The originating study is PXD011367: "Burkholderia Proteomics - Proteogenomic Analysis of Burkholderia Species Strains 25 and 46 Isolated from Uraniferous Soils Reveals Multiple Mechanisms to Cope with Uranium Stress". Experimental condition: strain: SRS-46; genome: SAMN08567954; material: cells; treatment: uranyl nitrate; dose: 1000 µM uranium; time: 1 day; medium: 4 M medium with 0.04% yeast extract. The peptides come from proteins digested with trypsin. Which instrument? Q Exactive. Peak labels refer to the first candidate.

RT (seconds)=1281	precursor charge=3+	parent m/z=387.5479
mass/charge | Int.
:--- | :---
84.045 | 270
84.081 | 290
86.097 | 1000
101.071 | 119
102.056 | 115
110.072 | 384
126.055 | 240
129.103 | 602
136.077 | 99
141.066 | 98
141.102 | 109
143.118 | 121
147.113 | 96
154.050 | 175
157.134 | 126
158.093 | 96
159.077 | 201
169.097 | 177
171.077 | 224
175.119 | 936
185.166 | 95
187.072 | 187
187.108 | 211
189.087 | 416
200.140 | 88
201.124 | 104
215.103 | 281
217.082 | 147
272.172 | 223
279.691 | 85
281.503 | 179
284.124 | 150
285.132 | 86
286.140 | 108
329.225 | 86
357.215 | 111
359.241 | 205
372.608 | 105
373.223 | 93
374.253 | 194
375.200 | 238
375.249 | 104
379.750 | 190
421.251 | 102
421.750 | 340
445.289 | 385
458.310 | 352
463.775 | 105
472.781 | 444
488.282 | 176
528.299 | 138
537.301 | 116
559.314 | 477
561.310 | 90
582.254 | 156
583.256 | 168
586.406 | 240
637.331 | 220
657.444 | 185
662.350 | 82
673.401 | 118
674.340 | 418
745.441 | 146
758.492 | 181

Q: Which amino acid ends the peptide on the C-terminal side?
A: Arginine, R.

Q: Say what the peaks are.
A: 175.119 -> y1 +R; 359.241 -> y3 +AI; 458.310 -> y4 +V; 586.406 -> y5 +K; 657.444 -> y6 +A; 329.225 -> y6^2; 758.492 -> y7 +T; 379.750 -> y7^2; 472.781 -> y9^2 +GE; 537.301 -> y10^2 +E; 217.082 -> b2 +SE; 158.093 -> y1-17; 463.775 -> y9-18^2; 528.299 -> y10-18^2; 189.087 -> a2; 84.045 -> E-18 immonium; 84.081 -> K-17 immonium; 86.097 -> L/I immonium; 102.056 -> E immonium

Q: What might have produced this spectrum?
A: SEGETAKVAIR (99%)

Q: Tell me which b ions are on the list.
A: b2.

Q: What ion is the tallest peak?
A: Assignment for m/z 86.097: L/I immonium, i.e. the immonium ion of leucine or isoleucine.

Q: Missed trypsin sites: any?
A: Missed sites: 1, after K7.